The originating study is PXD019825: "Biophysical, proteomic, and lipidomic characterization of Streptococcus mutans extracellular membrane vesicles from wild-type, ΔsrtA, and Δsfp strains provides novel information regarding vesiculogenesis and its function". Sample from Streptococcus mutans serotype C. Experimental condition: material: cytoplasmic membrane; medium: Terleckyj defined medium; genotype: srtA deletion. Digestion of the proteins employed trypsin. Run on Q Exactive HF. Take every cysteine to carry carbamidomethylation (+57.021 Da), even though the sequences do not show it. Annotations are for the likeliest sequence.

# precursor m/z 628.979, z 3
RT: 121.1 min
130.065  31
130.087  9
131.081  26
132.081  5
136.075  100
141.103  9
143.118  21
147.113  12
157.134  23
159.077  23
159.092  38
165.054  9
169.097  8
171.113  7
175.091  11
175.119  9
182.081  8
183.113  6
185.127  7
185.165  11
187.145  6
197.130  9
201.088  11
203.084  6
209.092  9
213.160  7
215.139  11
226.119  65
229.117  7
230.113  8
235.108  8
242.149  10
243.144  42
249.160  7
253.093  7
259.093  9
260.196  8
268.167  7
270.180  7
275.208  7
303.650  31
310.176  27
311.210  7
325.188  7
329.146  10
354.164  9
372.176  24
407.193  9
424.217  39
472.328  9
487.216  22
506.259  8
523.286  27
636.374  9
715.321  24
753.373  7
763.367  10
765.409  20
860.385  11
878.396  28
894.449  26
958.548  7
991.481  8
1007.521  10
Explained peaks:
| m/z | ion |
|---|---|
| 182.081 | y1 |
| 310.176 | y2 |
| 424.217 | y3 |
| 523.286 | y4 |
| 636.374 | y5 |
| 765.409 | y6 |
| 894.449 | y7 |
| 159.077 | b2 |
| 230.113 | b3 |
| 487.216 | b5 |
| 715.321 | b7 |
| 878.396 | b8 |
| 991.481 | b9 |
| 407.193 | y3-NH3 |
| 506.259 | y4-NH3 |
| 860.385 | b8-H2O |
| 131.081 | a2 |
| 185.165 | int LV-CO |
| 201.088 | int AE |
| 213.160 | int LV |
| 229.117 | int ID |
| 242.149 | int QI |
| 243.144 | int NK |
| 259.093 | int EE |
| 329.146 | int AEQ |
| 354.164 | int IEE-H2O |
| 372.176 | int IEE |
| 136.075 | Y immonium |
Top candidate: SAAEQIDYIEELVNKY
Confidence in the match: confident, 99%
PTMs: none
Molecular formula: C84H129N19O30
Calculated monoisotopic mass: 1883.9153 Da
Protein's organism: Streptococcus mutans
Measured neutral mass: 1883.915 Da
Peptide ends: one end was not made by the enzyme